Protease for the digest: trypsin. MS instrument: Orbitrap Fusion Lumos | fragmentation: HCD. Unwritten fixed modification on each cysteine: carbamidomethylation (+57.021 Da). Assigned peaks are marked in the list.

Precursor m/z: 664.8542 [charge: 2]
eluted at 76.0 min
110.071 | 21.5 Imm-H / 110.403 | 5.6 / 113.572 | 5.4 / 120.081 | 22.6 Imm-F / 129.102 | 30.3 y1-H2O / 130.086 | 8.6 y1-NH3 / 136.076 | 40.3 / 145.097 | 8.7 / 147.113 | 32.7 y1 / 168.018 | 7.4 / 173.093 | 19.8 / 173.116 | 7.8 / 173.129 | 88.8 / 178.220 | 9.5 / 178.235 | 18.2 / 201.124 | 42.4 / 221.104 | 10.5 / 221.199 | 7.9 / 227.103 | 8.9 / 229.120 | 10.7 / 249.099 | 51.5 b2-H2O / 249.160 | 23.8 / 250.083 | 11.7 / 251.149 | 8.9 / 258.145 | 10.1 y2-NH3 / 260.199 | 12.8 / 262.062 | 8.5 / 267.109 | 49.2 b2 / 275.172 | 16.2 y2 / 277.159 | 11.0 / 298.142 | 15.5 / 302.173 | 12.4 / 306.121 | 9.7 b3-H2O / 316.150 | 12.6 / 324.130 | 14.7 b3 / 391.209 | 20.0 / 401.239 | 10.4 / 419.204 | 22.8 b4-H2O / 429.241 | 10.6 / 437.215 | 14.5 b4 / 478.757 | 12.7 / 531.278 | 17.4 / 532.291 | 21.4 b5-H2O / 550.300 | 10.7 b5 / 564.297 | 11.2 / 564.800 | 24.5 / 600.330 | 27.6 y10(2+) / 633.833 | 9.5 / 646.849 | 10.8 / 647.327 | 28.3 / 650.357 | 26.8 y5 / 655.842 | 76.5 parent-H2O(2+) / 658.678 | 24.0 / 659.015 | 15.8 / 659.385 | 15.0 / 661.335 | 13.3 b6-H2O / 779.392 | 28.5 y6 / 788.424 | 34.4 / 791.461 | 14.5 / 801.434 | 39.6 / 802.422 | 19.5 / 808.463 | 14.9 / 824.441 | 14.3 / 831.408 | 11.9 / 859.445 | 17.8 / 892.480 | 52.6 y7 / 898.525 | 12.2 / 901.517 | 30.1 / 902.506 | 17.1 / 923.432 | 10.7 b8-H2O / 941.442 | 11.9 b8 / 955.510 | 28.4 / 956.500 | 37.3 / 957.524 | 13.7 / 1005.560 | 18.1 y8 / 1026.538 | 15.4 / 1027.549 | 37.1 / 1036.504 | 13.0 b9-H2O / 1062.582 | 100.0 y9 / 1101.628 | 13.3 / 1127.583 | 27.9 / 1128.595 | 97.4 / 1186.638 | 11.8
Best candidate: EHGLLEDFLQK
Certainty: 90%
Monoisotopic mass: 1327.6772 Da | Matched intensity: 39% | Bond coverage: 9 of 10 | Neutral mass: 1327.694 Da | Order taken from the database: D7-F8